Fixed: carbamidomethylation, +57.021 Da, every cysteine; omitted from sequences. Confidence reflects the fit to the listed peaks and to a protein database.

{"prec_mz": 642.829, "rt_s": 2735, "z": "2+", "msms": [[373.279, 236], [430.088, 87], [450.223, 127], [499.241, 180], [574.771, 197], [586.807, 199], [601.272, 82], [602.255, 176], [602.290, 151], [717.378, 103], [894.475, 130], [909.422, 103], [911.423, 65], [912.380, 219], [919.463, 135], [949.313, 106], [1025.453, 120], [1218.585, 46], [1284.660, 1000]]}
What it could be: {"SRQDDFYIIK": "fairly high, 90%"}
Modified residues: none
Calculated monoisotopic mass: 1283.6510 Da
Intensity explained: 51%
Backbone bonds with an ion: 3 of 9
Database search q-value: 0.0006
Measured neutral mass: 1283.643 Da
Matched peaks:
373.279,y3
602.255,b5
912.380,b7
1025.453,b8
1284.660,precursor

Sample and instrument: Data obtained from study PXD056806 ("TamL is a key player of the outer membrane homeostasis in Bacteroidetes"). This one is from Flavobacterium johnsoniae. Conditions of this sample: medium: CYE medium. Peptides were produced with trypsin as the protease. Data acquired on timsTOF Pro.